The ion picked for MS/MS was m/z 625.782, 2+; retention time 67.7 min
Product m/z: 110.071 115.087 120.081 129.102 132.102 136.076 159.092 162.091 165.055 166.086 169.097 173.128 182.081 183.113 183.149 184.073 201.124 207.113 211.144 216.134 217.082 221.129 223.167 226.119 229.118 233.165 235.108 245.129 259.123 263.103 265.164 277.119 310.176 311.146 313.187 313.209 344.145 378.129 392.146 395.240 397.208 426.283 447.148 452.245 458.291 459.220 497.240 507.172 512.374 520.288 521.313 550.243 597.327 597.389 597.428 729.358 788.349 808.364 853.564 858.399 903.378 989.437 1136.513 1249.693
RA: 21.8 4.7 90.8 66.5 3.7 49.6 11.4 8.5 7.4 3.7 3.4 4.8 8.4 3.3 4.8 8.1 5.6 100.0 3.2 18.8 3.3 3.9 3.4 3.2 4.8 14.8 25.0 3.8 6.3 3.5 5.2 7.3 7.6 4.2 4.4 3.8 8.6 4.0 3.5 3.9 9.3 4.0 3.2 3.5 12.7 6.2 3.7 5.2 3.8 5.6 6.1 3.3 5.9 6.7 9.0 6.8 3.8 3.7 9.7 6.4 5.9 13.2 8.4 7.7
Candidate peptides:
1. SFLDDFESKY [0.99]
PTMs: none; Explained intensity: 52%; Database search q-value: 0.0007; From protein: WAS/WASL-interacting protein family member 2 (WIPF2, Q8TF74); Protein positions: 391-400; Neutral mass: 1249.549 Da
Annotation: 120.08 is imm(F) | 136.08 is imm(Y) | 182.08 is y1 | 201.12 is int LD-28 | 207.11 is a2 | 216.13 is int SK | 217.08 is int ES | 229.12 is int LD | 235.11 is b2 | 263.10 is int DF | 277.12 is int FE | 310.18 is y2 | 344.15 is int LDD | 378.13 is int DDF | 392.15 is int DFE | 397.21 is y3 | 507.17 is int DDFE | 788.35 is y6 | 903.38 is y7

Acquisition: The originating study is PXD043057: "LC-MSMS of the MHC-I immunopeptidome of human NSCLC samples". Sample organism: Homo sapiens. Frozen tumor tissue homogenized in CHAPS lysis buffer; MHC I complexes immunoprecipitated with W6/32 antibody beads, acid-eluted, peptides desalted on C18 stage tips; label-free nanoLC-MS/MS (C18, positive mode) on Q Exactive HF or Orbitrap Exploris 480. Sample conditions: material: lung tumor tissue; clinical group: non-small cell lung carcinoma; extract: MHC class I immunoprecipitation (W6/32), eluted peptides. The samples were not digested with a protease.